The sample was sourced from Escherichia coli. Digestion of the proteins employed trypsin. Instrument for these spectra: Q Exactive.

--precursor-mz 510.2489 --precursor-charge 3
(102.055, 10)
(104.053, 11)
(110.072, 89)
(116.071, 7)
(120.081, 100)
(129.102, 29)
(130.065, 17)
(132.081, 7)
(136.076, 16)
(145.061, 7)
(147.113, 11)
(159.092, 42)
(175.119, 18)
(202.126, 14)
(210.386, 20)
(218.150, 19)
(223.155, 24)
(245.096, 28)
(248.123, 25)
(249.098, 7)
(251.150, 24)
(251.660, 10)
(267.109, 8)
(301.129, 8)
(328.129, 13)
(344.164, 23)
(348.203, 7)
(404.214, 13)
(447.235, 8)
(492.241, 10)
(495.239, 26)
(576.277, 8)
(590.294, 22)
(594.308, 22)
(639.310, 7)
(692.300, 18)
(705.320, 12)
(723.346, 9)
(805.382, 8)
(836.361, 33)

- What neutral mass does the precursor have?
  With 1.00728 as the proton mass, (m/z − 1.00728) × 3 = 1527.725 Da.

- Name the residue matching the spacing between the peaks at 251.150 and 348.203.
  gap=97.053; residue=proline (P); residue mass=97.053

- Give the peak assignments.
  147.113 = y1 +K, 218.150 = y2 +A, 404.214 = y4 +GE, 590.294 = y5 +W, 705.320 = y6 +D, 836.361 = y7 +M, 251.150 = b2 +HI, 348.203 = b3 +P, 495.239 = b4 +M[Oxidation], 248.123 = b4++, 594.308 = b5 +V, 129.102 = y1-H2O, 223.155 = a2, 245.096 = int PM[Oxidation], 344.164 = int PM[Oxidation]V, 102.055 = imm(E), 104.053 = imm(M), 110.072 = imm(H), 159.092 = imm(W)

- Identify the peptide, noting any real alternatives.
  HIPM[Oxidation]VVMDWGEAK [near certain]

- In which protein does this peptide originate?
  HTH-type transcriptional repressor PurR (purR, P0ACP8), residues 139 to 151.